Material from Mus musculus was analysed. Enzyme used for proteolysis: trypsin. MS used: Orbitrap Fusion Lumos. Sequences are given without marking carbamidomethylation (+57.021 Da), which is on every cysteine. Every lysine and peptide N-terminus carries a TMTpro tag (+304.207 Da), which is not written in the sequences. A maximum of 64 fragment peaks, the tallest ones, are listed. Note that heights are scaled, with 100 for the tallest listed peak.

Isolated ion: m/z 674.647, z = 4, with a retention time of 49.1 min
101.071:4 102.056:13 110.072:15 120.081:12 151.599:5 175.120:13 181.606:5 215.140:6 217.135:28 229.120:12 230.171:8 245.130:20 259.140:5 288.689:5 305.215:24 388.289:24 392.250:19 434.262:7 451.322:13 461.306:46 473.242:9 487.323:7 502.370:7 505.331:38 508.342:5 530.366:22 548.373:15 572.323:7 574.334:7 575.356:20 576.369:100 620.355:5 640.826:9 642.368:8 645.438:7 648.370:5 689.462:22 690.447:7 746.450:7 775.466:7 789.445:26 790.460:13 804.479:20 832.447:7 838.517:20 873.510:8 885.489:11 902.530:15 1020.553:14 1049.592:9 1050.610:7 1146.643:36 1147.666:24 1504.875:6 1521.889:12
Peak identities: [(175.120, "y1+"), (575.356, "y5+"), (789.445, "y7+"), (902.530, "y8+"), (1049.592, "y9+"), (1146.643, "y10+"), (838.517, "y12++"), (392.250, "b1+"), (505.331, "b2+"), (576.369, "b3+"), (689.462, "b4+"), (804.479, "b5+"), (1020.553, "b7+"), (775.466, "b9++"), (259.140, "y2-NH3+"), (885.489, "y8-NH3+"), (487.323, "b2-H2O+"), (873.510, "b6-H2O+"), (548.373, "a3+"), (215.140, "internal-IT"), (217.135, "internal-PF-CO"), (229.120, "internal-LD"), (245.130, "internal-PF"), (473.242, "internal-PFID"), (502.370, "internal-PK-CO"), (530.366, "internal-PK"), (102.056, "Imm-E"), (120.081, "Imm-F"), (305.215, "cleaved tag")]
Best match: SIALDSEPKPFIDVSVITR, very high
Mods: only the fixed ones | Share of listed intensity explained: 68% | Backbone bonds with an ion: 12 of 18 | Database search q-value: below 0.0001 | Protein match: Intermembrane lipid transfer protein VPS13C (Vps13c, Q8BX70) | Residues whose order the peaks leave open: S6-E7, P8-K9, D13-V14, S15-T18